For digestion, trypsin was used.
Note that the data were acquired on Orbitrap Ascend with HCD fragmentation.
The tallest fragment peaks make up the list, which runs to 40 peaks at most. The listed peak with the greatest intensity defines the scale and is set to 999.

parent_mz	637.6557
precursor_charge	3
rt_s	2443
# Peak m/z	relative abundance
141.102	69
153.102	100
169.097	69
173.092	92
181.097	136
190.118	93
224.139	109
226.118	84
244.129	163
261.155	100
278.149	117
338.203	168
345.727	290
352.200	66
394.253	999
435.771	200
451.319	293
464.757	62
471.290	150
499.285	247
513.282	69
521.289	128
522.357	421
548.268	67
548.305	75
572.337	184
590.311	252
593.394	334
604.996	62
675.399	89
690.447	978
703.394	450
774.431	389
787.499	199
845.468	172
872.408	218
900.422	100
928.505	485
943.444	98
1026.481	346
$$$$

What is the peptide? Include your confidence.
[TMTpro]-TDS[Phospho]LAAT[Phospho]PPAAK[TMTpro] 0.98

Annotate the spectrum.
141.10: int. PA-CO, 169.10: int. PA, 345.73: y4++, 394.25: y5++, 435.77: y6-H3PO4++, 451.32: y1, 471.29: y7-H3PO4++, 521.29: b2, 522.36: y2, 590.31: b3-H3PO4, 593.39: y3, 605.00: precursor-H3PO4+++, 690.45: y4, 703.39: b4-H3PO4, 774.43: b5-H3PO4, 787.50: y5, 845.47: b6-H3PO4, 872.41: b5, 943.44: b6, 1026.48: b7-H3PO4

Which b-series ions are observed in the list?
b2, b5 and b6.

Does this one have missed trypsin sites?
None were missed.

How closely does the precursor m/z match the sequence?
The calculated m/z comes out at 637.6556, for an error of +0.2 ppm.